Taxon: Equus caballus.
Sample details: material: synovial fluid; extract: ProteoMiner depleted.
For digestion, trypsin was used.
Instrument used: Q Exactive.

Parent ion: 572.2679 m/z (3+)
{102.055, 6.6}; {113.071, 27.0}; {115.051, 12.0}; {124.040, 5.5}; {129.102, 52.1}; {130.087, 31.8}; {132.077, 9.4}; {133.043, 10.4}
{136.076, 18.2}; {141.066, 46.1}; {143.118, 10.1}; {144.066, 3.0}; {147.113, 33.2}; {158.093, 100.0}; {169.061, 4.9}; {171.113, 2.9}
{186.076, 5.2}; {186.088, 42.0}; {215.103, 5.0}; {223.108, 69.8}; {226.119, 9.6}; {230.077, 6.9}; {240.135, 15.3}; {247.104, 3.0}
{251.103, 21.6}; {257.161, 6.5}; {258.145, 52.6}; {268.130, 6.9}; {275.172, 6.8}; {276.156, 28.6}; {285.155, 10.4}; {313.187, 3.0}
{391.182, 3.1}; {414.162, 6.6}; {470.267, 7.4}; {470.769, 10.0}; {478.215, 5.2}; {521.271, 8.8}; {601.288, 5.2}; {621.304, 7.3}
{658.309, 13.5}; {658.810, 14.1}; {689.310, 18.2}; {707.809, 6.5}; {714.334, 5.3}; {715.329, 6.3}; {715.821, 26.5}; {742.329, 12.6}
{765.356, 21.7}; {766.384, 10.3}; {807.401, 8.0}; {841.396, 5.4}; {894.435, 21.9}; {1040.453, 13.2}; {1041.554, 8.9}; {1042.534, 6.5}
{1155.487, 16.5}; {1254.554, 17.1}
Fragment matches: [(147.113, "y1 +K"), (276.156, "y2 +Q[Deamidated]"), (391.182, "y3 +D"), (478.215, "y4 +S"), (689.310, "y6 +PN"), (521.271, "y9++ +PRV"), (601.288, "y10++ +C[Carbamidomethyl]"), (658.309, "y11++ +N"), (715.821, "y12++ +D"), (765.356, "y13++ +V"), (186.088, "b2 +NA"), (285.155, "b3 +V"), (129.102, "y1-H2O"), (130.087, "y1-NH3"), (258.145, "y2-H2O"), (169.061, "b2-NH3"), (268.130, "b3-NH3"), (158.093, "a2"), (257.161, "a3"), (414.162, "PNSD internal"), (133.043, "Imm-C(cam)"), (658.810, "y11++ isotope")]
Peptide: NAVDNC[Carbamidomethyl]PRVPNSDQ[Deamidated]K (0.80) or NAVDNC[Carbamidomethyl]PRVPN[Deamidated]SDQK (0.05) or none of these (0.15)
Taxon: Equus caballus
Neutral mass: 1713.782 Da